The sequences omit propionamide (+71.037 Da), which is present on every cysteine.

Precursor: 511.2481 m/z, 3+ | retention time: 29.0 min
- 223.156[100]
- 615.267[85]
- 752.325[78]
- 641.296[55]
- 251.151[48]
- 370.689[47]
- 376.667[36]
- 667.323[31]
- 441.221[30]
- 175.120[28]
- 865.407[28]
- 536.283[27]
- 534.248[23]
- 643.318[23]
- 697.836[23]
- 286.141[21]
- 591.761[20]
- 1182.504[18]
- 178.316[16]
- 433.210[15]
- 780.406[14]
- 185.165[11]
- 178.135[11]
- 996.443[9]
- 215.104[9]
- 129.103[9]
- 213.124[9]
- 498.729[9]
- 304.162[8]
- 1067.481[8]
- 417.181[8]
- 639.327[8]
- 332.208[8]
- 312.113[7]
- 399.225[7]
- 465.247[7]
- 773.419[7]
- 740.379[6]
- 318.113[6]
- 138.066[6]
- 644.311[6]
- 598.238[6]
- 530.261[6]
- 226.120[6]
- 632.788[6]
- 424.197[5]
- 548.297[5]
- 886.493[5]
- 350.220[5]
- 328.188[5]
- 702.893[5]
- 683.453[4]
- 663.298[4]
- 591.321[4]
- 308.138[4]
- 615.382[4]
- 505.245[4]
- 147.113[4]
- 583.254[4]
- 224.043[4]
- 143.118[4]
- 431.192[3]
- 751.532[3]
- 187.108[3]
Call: HIVDAMLHCHER
Certainty: 0.99
Alternatives: n/a
Monoisotopic mass: 1530.7184 Da | Intensity explained: 79% | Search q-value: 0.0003 | Order not shown by the fragments: none
Fragment assignments: y1 = 175.120, internal VD-CO = 187.108, internal VD = 215.104, a2 = 223.156, b2 = 251.151, internal VDA = 286.141, y2 = 304.162, y4 2+ = 308.138, internal HC = 312.113, internal DAM = 318.113, internal IVD = 328.188, b3-H2O = 332.208, b3 = 350.220, y5 2+ = 376.667, internal IVDA = 399.225, internal VDAM = 417.181, y3-NH3 = 424.197, y6 2+ = 433.210, y3 = 441.221, b4 = 465.247, y7 2+ = 498.729, prec-H2O 3+ = 505.245, y8 2+ = 534.248, b5 = 536.283, y9-NH3 2+ = 583.254, y9 2+ = 591.761, y4-NH3 = 598.238, y4 = 615.267, y10-NH3 2+ = 632.788, a6 = 639.327, y10 2+ = 641.296, b6 = 667.323, y11 2+ = 697.836, y5 = 752.325, b7 = 780.406, y6 = 865.407, y7 = 996.443, y8 = 1067.481, y9 = 1182.504

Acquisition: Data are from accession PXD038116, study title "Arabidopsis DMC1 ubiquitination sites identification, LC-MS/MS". Experimental condition: organism: Arabidopsis thaliana; material: recombinant DMC1 protein purified from Escherichia coli; treatment: in vitro ubiquitination assay. The peptides come from proteins digested with trypsin. Note that the instrument was Orbitrap Fusion Lumos.